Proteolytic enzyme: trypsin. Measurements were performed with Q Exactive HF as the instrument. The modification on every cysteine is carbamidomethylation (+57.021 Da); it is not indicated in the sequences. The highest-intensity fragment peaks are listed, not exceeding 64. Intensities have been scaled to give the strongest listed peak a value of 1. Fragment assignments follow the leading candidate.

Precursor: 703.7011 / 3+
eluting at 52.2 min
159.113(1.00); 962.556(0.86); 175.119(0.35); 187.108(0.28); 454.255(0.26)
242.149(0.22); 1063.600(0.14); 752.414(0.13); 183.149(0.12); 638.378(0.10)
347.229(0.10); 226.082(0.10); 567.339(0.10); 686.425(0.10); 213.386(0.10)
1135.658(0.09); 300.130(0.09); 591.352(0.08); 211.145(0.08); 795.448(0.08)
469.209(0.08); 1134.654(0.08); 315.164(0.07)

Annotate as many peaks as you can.
- y1 +R, 175.12
- y4 +AHA, 454.26
- y5 +I, 567.34
- y6 +A, 638.38
- y7 +N, 752.41
- y9 +PL, 962.56
- y10 +T, 1063.60
- y11 +A, 1134.65
- b2 +SV, 187.11
- b3 +Q, 315.16
- b5-NH3, 469.21
- a2, 159.11
- internal PL-CO, 183.15
- internal PL, 211.15
- internal QNG, 300.13
- y11 iso1, 1135.66

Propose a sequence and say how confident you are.
SVQNGIGTM(ox)AATPLNAIAHAR
Chance of being right: 99%

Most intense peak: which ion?
You are looking at a2 at m/z 159.113, which corresponds to the first 2 residues (SV), charge 1+, minus CO.

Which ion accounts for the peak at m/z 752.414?
That peak, m/z 752.414, is y7: the last 7 residues (NAIAHAR), charge 1+.

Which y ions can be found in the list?
y1, y4, y5, y6, y7, y9, y10 and y11.